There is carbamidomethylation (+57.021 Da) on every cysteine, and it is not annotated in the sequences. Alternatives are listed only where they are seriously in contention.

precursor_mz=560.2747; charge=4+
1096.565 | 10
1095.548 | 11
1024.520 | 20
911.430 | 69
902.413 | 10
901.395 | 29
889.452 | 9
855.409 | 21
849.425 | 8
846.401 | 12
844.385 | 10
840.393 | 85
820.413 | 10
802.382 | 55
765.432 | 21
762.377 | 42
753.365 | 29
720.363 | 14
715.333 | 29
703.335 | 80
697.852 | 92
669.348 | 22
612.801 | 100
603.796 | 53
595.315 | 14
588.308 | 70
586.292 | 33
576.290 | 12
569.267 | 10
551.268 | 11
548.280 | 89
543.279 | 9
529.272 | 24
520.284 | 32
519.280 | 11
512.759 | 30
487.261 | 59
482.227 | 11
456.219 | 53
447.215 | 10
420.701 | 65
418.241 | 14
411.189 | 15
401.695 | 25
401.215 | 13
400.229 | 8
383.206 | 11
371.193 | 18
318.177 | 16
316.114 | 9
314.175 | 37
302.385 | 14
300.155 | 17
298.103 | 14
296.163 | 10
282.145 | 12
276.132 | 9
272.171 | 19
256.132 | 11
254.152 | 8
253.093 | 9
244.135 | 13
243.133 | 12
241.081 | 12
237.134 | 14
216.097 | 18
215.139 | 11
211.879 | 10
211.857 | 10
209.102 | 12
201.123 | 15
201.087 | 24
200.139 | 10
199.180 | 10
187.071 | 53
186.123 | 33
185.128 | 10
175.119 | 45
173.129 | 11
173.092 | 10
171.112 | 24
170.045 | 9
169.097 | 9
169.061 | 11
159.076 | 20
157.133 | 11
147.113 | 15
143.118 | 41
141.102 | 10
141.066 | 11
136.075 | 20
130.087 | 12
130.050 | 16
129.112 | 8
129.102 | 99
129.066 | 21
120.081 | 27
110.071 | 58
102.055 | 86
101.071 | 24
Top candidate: GKGASQGEEGLEALAHDTPSQR
Posterior probability: 0.99
Other candidates: nothing close
Formula: C91H148N30O36
Calculated mass: 2237.0673 Da
Precursor mass error: +1.1 ppm
Cleavages seen: 16 of 21
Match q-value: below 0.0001
Protein match: Electroneutral sodium bicarbonate exchanger 1 (Slc4a8, Q8JZR6)
Protein positions: 77-98
Species: Mus musculus
Observed mass: 2237.070 Da
Fragment matches: y11^2 (612.80) | y13^2 (697.85) | y10^2 (548.28) | Imm-E (102.06) | y7 (840.39) | y6 (703.34) | y5 (588.31) | y8 (911.43) | y7^2 (420.70) | y4 (487.26) | Imm-H (110.07) | y8^2 (456.22) | y11-18^2 (603.80) | int. GE (187.07) | y1 (175.12) | y14^2 (762.38) | int. GL-28 (143.12) | int. LEA (314.18) | b2 (186.12) | b7 (586.29) | y9^2 (512.76) | b8 (715.33) | y14-18^2 (753.37) | b10 (901.40) | int. GL (171.11) | b6 (529.27) | Imm-Q (101.07) | int. EA (201.09) | y12^2 (669.35) | y16^2 (855.41) | int. GA (129.07) | int. AS (159.08) | y9 (1024.52) | int. SQ (216.10) | int. GLEA (371.19) | int. EGL (300.16) | int. GEE-18 (298.10) | y4^2 (244.14) | b5 (401.22) | int. AH (209.10) | int. EGL-18 (282.15) | int. LE (243.13) | y16-18^2 (846.40) | int. AL-28 (157.13) | y10 (1095.55) | b5-18 (383.21) | int. LE-28 (215.14) | b6-18^2 (256.13) | int. GE-18 (169.06) | int. AS-18 (141.07) | y8-18^2 (447.22) | b9 (844.39) | y10 isotope (1096.57) | b7-17 (569.27) | int. EA-28 (173.09) | int. LEA-18 (296.16) | int. AL (185.13) | b10 isotope (902.41) | int. GEE (316.11) | b2-17 (169.10) | int. HD (253.09) | Imm-R (129.11)

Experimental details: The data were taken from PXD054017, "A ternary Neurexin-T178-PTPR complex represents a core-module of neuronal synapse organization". Species in the dataset: Mus musculus and Rattus norvegicus. Sample details: material: brain membrane fraction; treatment: none (input membranes); method: Q Exactive HF-X, HCD top25. The protein sample was treated with trypsin for digestion. The spectra were recorded with HCD fragmentation.